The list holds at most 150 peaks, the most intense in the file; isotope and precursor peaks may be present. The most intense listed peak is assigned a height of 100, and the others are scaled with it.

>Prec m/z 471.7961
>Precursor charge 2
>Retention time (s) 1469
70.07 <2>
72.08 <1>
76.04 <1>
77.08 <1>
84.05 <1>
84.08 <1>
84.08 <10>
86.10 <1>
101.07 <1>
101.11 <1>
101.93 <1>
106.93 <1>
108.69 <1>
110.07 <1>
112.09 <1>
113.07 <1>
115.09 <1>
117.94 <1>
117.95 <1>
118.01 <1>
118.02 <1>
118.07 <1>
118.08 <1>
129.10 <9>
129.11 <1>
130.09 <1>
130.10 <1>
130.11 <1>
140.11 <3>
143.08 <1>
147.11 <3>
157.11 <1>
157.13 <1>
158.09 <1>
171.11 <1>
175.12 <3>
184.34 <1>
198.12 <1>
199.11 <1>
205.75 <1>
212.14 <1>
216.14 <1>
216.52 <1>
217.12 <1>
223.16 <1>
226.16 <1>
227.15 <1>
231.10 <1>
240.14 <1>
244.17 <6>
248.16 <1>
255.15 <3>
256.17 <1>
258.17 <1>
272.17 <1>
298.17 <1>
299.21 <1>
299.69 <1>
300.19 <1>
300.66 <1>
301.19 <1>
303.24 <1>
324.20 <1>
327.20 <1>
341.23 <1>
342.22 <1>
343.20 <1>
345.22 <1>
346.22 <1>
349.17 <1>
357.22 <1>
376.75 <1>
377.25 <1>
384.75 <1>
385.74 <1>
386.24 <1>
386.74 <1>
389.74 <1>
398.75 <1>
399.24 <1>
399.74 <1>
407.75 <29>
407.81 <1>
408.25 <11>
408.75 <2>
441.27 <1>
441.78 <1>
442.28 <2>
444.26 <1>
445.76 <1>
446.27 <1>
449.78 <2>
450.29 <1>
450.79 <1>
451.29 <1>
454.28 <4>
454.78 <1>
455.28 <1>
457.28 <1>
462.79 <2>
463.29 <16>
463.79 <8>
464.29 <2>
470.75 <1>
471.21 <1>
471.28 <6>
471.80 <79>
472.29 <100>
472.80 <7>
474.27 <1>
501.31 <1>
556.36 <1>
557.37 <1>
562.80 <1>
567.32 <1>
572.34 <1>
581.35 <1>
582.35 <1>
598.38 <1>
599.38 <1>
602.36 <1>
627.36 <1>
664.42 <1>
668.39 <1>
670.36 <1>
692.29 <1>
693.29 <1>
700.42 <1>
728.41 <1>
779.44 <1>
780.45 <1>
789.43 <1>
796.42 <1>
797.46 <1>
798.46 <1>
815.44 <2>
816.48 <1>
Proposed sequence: K(+56.03)RTRPTK
Reliability: 55%
Next best: (+56.03)-KRTRPTK (5%); another sequence or form (40%)
These differ only in where the modification sits.
Peak annotations (first sequence):
mz,ion
70.07,immonium P
84.08,immonium K-NH3
101.11,immonium K
112.09,immonium R-NH3
129.10,y(1)-H2O
129.11,immonium R
130.09,y(1)-NH3
147.11,y(1)
157.13,a(1)
248.16,y(2)
299.69,b(4)^2
324.20,b(2)-NH3
327.20,y(3)-H2O
341.23,b(2)
345.22,y(3)
346.22,y(3) isotope
389.74,b(6)-H2O^2
398.75,b(6)^2
442.28,b(3)
462.79,prec-H2O^2
463.29,prec-NH3^2
463.79,prec-NH3^2 isotope
464.29,prec-NH3^2 2nd isotope
471.80,prec^2
501.31,y(4)
581.35,b(4)-NH3
598.38,b(4)
602.36,y(5)

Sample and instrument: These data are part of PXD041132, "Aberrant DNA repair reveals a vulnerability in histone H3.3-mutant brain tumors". Biological source: Homo sapiens. Recorded for this sample: strain: U2OS; material: cells (histone gel bands from total extract). Protease: trypsin. The instrument in this experiment was Q Exactive HF; ions were fragmented by HCD.